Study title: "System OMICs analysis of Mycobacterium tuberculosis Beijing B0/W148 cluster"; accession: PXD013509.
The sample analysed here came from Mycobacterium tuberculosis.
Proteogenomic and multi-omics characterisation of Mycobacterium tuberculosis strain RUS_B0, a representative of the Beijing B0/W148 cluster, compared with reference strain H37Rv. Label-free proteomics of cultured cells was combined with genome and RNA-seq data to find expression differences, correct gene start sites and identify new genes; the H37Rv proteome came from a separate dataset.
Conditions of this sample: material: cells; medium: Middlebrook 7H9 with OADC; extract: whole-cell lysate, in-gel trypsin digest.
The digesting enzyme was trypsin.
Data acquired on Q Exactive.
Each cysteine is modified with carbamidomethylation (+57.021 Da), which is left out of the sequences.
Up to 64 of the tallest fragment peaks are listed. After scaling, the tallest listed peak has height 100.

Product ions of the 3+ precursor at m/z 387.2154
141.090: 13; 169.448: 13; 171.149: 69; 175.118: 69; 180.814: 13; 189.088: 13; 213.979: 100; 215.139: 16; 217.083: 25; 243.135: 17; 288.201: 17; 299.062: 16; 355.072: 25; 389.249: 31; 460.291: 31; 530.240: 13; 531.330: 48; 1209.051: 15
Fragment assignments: 175.118 is y(1), 288.201 is y(2), 389.249 is y(3), 460.291 is y(4), 531.330 is y(5), 217.083 is b(2), 530.240 is b(5), 189.088 is a(2), 215.139 is int. TL, 243.135 is int. EL
Peptide call: SELEAVAATLR - confident, 99%
Formula: C49H86N14O18; Share of listed intensity explained: 52%; Cleavages seen: 7 of 10; Protein match: 5-methyltetrahydropteroyltriglutamate--homocysteine methyltransferase (metE, P9WK07); Protein positions: 41-51; Protein's organism: Mycobacterium tuberculosis